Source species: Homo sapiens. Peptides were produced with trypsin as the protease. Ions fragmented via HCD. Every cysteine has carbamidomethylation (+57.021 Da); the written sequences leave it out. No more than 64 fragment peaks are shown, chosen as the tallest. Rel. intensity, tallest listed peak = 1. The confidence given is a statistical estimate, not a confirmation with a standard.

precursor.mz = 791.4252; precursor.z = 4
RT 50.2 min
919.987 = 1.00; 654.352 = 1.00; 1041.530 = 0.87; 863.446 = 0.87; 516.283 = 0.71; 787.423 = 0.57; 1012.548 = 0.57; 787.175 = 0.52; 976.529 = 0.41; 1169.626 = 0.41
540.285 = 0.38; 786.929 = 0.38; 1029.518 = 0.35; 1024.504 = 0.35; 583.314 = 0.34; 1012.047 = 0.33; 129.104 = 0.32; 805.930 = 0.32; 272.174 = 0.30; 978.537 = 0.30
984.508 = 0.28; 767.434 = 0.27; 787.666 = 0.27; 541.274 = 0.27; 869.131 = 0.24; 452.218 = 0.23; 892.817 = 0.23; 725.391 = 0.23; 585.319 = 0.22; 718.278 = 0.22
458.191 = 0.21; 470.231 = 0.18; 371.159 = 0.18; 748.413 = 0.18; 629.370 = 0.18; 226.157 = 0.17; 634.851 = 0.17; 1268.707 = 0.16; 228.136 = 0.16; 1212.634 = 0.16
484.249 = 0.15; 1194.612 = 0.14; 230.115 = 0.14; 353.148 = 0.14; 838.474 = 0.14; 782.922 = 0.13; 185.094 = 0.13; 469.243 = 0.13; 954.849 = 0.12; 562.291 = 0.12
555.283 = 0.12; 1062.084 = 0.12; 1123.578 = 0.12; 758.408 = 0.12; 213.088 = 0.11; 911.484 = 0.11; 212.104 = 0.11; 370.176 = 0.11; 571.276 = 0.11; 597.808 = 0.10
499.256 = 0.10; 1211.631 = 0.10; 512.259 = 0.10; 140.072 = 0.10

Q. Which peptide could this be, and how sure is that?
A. {"QTASVAPKEEVAILDDNLVKGPEELPTGNK": "99%"}

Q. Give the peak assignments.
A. y5 = 516.283, y6 = 629.370, y7 = 758.408, y9 = 984.508, y11 = 1169.626, y11^2 = 585.319, y12 = 1268.707, y12^2 = 634.851, y14^2 = 748.413, y15^2 = 805.930, y16^2 = 863.446, y17^2 = 919.987, y18^2 = 976.529, y19^2 = 1012.047, y24^3 = 869.131, y25^3 = 892.817, y27^3 = 954.849, y28^3 = 978.537, b2 = 230.115, b10 = 1041.530, b12 = 1211.631, y1-18 = 129.104, y5-17 = 499.256, y9-17^2 = 484.249, b2-18 = 212.104, b2-17 = 213.088, b4-18 = 370.176, b4-17 = 371.159, b5-18 = 469.243, b5-17 = 470.231, b6-18 = 540.285, b10-17 = 1024.504, b10-18^2 = 512.259, b11-17 = 1123.578, b11-17^2 = 562.291, b12-17 = 1194.612, b12-17^2 = 597.808, b13-17^2 = 654.352, prec-18^4 = 786.929, prec-17^4 = 787.175, internal PK = 226.157, internal NL = 228.136, internal LDDN = 458.191, internal PKEEV = 583.314, prec-17^4 isotope = 787.423, y19^2 isotope = 1012.548

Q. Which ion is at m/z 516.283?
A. m/z 516.283: y5, the last 5 residues (PTGNK), charge 1+.

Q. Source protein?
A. Sodium/iodide cotransporter (SLC5A5, Q92911), residues 570 to 599.

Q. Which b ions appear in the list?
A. b2, b10 and b12.